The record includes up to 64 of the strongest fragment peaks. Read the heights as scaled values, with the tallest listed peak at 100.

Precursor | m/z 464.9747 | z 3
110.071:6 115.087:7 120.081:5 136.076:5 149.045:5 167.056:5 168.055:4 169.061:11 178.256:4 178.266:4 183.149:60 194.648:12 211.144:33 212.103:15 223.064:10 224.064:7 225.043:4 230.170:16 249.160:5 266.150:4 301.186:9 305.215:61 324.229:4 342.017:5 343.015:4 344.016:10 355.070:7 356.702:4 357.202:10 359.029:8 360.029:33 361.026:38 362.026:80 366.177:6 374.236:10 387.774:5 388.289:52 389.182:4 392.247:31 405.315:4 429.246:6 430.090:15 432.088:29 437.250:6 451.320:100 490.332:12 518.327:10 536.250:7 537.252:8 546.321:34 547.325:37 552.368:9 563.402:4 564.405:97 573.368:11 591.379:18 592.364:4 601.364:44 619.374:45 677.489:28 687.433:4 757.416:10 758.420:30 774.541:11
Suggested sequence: EGK[TMTpro]PLLK[TMTpro] (confidence 95%)
Formula: C52[13C]14H115N11[15N]4O16
Theoretical neutral mass: 1391.8997 Da
Source protein: Elongation factor 2 (Eef2, P58252)
Location: 331-337
Species: Mus musculus
Observed mass: 1391.902 Da
Marked peaks: 451.32 -> y1+ | 564.41 -> y2+ | 305.22 -> whole tag | 619.37 -> b3+ | 601.36 -> b3-H2O+ | 677.49 -> y3+ | 591.38 -> a3+ | 169.06 -> b2-H2O+ | 774.54 -> y4+ | 301.19 -> b3-H2O++ | 387.77 -> y4++ | 324.23 -> int(PLL)

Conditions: Sample organism: Mus musculus. The sample: material: heart. The digesting enzyme was trypsin. Instrument: Orbitrap Fusion Lumos; fragmentation: HCD.